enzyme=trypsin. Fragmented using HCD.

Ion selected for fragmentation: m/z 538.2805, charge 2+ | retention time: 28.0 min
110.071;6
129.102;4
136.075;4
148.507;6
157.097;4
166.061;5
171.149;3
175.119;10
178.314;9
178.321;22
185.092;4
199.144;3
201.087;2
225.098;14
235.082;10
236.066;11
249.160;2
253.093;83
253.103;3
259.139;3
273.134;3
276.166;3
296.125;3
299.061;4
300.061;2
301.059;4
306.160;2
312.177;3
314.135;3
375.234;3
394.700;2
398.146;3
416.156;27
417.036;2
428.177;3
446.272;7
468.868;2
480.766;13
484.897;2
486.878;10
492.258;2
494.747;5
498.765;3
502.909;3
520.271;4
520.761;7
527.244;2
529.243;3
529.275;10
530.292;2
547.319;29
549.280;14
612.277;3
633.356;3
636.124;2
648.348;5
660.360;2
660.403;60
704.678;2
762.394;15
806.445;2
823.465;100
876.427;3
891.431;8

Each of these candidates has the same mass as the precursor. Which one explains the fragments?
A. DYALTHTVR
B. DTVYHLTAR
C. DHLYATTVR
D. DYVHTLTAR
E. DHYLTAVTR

DHYLTAVTR, labeled E.

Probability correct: 99%
Peak identities: 175.119 -> y1+, 276.166 -> y2+, 375.234 -> y3+, 446.272 -> y4+, 547.319 -> y5+, 660.403 -> y6+, 823.465 -> y7+, 480.766 -> y8++, 253.093 -> b2+, 416.156 -> b3+, 529.243 -> b4+, 259.139 -> y2-NH3+, 530.292 -> y5-NH3+, 806.445 -> y7-NH3+, 235.082 -> b2-H2O+, 398.146 -> b3-H2O+, 612.277 -> b5-H2O+, 225.098 -> a2+, 529.275 -> parent-H2O++, 110.071 -> immonium H, 136.075 -> immonium Y